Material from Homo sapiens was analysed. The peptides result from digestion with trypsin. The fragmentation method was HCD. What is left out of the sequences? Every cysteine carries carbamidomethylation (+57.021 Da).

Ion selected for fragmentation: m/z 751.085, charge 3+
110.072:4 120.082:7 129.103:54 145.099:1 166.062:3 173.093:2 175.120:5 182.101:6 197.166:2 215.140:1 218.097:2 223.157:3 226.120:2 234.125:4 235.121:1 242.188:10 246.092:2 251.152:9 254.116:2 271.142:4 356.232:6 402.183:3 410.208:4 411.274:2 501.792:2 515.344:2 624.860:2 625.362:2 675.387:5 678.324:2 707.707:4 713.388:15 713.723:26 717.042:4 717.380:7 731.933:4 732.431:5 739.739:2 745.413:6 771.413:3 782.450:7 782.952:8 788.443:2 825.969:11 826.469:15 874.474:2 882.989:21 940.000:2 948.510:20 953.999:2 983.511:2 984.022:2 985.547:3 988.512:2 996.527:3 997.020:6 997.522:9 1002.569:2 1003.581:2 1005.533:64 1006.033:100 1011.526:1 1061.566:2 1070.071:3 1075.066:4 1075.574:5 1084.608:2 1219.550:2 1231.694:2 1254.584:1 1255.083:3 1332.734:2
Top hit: IKNMNSTLTFVTLSGELRAR (almost certain)
Chemical formula: C97H167N29O30S
Explained intensity: 71%
Backbone bonds with an ion: 13 of 19
Protein match: Phenazine biosynthesis-like domain-containing protein (PBLD, P30039)
Species: Homo sapiens
Order not fixed by the main ion series: F10-V11, T12-L13, S14-E16, L17-A19
Assignments: 1006.033: y18(2+) isotope, 1005.533: y18(2+), 713.723: y19(3+) isotope, 882.989: y16(2+), 948.510: y17(2+), 713.388: y19(3+), 826.469: y15(2+) isotope, 825.969: y15(2+), 242.188: b2, 997.522: y18-17(2+) isotope, 782.952: y14(2+) isotope, 782.450: y14(2+), 120.082: immonium F, 356.232: b3, 997.020: y18-17(2+), 745.413: prec-17(3+), 175.120: y1, 732.431: y13(2+) isotope, 675.387: y12(2+), 731.933: y13(2+), 985.547: y9-17, 771.413: y7-17, 996.527: y18-18(2+), 788.443: y7, 874.474: y16-17(2+), 940.000: y17-17(2+), 501.792: y9(2+), 625.362: y11(2+) isotope, 1084.608: y10-17, 515.344: y4, 1231.694: y11-17, 1332.734: y12-17, 1003.581: y9 isotope, 1002.569: y9, 624.860: y11(2+)